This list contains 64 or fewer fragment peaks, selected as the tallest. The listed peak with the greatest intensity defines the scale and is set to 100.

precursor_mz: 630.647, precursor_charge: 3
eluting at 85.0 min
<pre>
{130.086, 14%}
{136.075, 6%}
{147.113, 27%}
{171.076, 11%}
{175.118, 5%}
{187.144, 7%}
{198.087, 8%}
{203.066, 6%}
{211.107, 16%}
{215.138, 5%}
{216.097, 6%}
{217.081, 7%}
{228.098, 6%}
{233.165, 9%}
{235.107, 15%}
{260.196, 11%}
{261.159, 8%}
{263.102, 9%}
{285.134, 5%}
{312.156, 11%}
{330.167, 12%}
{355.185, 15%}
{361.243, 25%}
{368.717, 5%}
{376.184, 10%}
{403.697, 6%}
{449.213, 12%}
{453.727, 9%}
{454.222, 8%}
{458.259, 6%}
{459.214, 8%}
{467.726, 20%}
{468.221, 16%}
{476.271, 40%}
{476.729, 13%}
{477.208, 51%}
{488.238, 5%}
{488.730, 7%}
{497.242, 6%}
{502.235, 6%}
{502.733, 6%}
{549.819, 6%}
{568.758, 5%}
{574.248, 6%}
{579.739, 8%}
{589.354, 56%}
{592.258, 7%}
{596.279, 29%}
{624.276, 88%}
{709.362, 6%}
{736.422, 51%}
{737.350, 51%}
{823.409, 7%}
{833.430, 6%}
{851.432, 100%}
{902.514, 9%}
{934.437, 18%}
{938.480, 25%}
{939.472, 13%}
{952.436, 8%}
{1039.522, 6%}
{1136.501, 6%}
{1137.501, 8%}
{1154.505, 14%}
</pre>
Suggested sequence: LN[Ammonia-loss]EHFLNTSDFLDTIK
How sure: medium, 70%
Annotated peaks:
* 130.086 = y1-NH3
* 147.113 = y1
* 187.144 = internal TI-CO
* 198.087 = internal NT-H2O
* 203.066 = internal SD
* 211.107 = b2
* 215.138 = internal TI
* 216.097 = internal NT
* 217.081 = internal DT
* 233.165 = internal FL-CO
* 235.107 = internal DF-CO
* 260.196 = y2
* 261.159 = internal FL
* 263.102 = internal DF
* 285.134 = internal HF
* 312.156 = a3
* 330.167 = internal LDT
* 361.243 = y3
* 368.717 = y6^2+
* 376.184 = internal DFL
* 449.213 = a4
* 458.259 = y4-H2O
* 467.726 = b8-H2O^2+
* 476.271 = y4
* 476.729 = b8^2+
* 477.208 = b4
* 568.758 = b10-H2O^2+
* 589.354 = y5
* 596.279 = a5
* 624.276 = b5
* 736.422 = y6
* 934.437 = b8-H2O
* 938.480 = y8
* 1039.522 = y9
* 1136.501 = b10-H2O
* 1154.505 = b10

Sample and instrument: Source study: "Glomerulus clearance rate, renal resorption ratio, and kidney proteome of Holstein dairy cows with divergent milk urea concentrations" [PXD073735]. Derived from Bos taurus. Recorded for this sample: strain: German Holstein; material: kidney cortex and medulla; medium: total mixed ration, 15% crude protein. Proteolytic enzyme: trypsin. Measured on Q Exactive HF.